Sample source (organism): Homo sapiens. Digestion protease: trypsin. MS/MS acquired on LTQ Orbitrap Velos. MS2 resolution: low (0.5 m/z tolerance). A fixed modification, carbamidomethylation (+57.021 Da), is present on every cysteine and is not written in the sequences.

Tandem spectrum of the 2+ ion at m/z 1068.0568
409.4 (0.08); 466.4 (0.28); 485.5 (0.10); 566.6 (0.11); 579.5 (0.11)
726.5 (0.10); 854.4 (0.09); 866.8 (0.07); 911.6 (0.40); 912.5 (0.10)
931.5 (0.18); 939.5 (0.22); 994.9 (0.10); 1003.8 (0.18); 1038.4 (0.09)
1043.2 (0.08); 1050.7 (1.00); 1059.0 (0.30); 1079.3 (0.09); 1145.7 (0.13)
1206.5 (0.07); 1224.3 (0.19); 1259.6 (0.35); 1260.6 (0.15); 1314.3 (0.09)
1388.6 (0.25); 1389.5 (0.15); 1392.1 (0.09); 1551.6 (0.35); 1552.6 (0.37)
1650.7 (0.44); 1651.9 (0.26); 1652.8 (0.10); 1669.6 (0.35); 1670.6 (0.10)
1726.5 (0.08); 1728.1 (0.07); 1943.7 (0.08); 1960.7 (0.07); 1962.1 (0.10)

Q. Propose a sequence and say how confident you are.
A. EKKVVYENAYGQFIGPHR
Assignment confidence: confident, 99%

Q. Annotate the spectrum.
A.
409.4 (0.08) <y3>; 466.4 (0.28) <y4>; 485.5 (0.10) <b4>; 566.6 (0.11) <b5-H2O>; 579.5 (0.11) <y5>
726.5 (0.10) <y6>; 854.4 (0.09) <y7>; 866.8 (0.07) <n/a>; 911.6 (0.40) <y8>; 912.5 (0.10) <y8+i>
931.5 (0.18) <n/a>; 939.5 (0.22) <y16²⁺>; 994.9 (0.10) <n/a>; 1003.8 (0.18) <y17²⁺>; 1038.4 (0.09) <n/a>
1043.2 (0.08) <n/a>; 1050.7 (1.00) <n/a>; 1059.0 (0.30) <parent-H2O²⁺>; 1079.3 (0.09) <n/a>; 1145.7 (0.13) <y10>
1206.5 (0.07) <b10-H2O>; 1224.3 (0.19) <n/a>; 1259.6 (0.35) <y11>; 1260.6 (0.15) <y11+i>; 1314.3 (0.09) <n/a>
1388.6 (0.25) <y12>; 1389.5 (0.15) <y12+i>; 1392.1 (0.09) <n/a>; 1551.6 (0.35) <y13>; 1552.6 (0.37) <y13+i>
1650.7 (0.44) <y14>; 1651.9 (0.26) <n/a>; 1652.8 (0.10) <n/a>; 1669.6 (0.35) <b14>; 1670.6 (0.10) <b14+i>
1726.5 (0.08) <n/a>; 1728.1 (0.07) <n/a>; 1943.7 (0.08) <n/a>; 1960.7 (0.07) <n/a>; 1962.1 (0.10) <n/a>

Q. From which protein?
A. Thioredoxin reductase 1, cytoplasmic (TXNRD1, Q16881), residues 272 to 289.

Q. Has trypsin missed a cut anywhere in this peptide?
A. After K2 and K3; 2 in total.

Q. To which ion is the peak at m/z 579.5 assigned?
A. The ion y5 accounts for m/z 579.5: the last 5 residues (IGPHR), charge 1+.

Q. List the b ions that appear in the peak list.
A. b4 and b14.